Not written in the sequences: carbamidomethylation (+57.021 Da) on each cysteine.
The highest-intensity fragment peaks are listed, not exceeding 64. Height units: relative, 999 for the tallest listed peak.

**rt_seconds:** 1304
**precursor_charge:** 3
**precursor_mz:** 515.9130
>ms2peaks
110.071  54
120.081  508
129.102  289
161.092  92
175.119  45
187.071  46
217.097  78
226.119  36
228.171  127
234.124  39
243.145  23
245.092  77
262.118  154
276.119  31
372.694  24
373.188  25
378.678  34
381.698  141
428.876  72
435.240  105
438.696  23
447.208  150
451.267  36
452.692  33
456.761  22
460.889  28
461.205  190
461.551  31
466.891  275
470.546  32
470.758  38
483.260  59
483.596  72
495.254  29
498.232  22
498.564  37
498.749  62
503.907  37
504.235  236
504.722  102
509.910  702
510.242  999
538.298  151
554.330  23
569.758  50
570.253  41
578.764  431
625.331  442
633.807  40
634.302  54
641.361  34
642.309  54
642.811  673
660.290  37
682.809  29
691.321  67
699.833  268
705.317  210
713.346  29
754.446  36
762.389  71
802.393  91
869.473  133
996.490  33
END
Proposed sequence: FNKCSFHSSIYR
How sure: 99%
Elemental formula: C69H100N20O19S
Theoretical neutral mass: 1544.7194 Da
Share of listed intensity explained: 72%
Precursor neutral mass: 1544.717 Da
Labelled peaks:
110.071 Imm-H
120.081 Imm-F
175.119 y1
234.124 a2
243.145 internal NK
245.092 b2-NH3
262.118 b2
372.694 y6-H2O^2
373.188 b3-NH3
381.698 y6^2
428.876 y10^3
451.267 y3
452.692 b7-NH3^2
461.205 b7^2
466.891 y11^3
498.749 y8^2
504.722 b8^2
509.910 p-H2O^3
510.242 p-NH3^3
538.298 y4
569.758 y9-H2O^2
570.253 y9-NH3^2
578.764 y9^2
625.331 y5
633.807 y10-H2O^2
634.302 y10-NH3^2
642.811 y10^2
691.321 y11-NH3^2
699.833 y11^2
762.389 y6
996.490 y8

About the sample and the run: Recorded for this sample: run type: standard. The technique used to fragment the peptides was HCD. The peptides are synthetic standards.